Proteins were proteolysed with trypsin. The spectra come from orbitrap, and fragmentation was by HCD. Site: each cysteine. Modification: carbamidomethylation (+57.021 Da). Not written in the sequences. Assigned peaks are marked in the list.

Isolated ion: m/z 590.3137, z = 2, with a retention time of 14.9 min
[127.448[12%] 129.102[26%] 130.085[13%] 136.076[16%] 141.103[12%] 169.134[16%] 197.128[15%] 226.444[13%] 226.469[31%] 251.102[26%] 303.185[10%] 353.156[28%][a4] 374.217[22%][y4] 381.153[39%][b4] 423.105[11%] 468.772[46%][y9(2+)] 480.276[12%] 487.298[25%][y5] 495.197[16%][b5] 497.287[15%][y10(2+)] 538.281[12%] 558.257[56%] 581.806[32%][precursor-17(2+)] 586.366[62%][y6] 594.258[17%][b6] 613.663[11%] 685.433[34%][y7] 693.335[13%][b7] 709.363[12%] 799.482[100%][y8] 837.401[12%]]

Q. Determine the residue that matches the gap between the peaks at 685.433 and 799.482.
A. Measured gap 114.049 versus residue mass 114.043: a match to asparagine (N).

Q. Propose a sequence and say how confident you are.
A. DAGHNVVIAGAR
Conf.: firm

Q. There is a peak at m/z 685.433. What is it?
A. The ion y7 accounts for m/z 685.433: the last 7 residues (VVIAGAR), charge 1+.